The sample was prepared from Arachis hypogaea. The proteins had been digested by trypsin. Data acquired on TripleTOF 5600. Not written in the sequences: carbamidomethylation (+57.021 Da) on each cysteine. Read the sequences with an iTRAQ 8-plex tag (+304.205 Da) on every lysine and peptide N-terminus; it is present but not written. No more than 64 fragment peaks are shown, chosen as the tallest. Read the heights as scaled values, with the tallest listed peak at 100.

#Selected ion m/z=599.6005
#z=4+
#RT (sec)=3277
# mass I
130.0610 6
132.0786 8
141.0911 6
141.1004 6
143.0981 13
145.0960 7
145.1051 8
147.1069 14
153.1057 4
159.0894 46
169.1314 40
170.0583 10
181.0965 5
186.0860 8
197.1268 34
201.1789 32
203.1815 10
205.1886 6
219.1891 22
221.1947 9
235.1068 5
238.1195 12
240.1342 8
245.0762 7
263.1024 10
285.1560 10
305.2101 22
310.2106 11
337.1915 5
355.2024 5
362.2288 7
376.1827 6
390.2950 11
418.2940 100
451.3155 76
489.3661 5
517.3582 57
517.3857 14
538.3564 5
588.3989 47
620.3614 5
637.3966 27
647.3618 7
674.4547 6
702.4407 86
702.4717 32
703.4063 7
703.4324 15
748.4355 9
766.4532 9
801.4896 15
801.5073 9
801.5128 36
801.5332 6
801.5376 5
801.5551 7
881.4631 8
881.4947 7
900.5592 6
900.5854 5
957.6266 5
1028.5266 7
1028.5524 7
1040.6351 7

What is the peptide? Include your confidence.
IVANVVGTPVLFDEWK
Estimated confidence: 0.99

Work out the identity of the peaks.
imm W at 159.09, internal PV-28 at 169.13, internal AN at 186.09, internal PV at 197.13, internal FD-28 at 235.11, internal DE at 245.08, internal FD at 263.10, internal VAN at 285.16, cleaved tag at 305.21, internal PVL at 310.21, internal LFD at 376.18, a1 at 390.30, b1 at 418.29, y1 at 451.32, a2 at 489.37, b2 at 517.36, b3 at 588.40, y2-17 at 620.36, y2 at 637.40, b4 at 702.44, y3-18 at 748.44, b5 at 801.51, y4 at 881.46, b6 at 900.59, y5 at 1028.53, b8-18 at 1040.64

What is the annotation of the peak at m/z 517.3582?
Peak m/z 517.3582 -> b2: the first 2 residues (IV), charge 1+.

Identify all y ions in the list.
y1, y2, y4 and y5.

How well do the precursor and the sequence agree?
The calculated m/z equals 599.6016; accordingly, the error equals -1.8 ppm.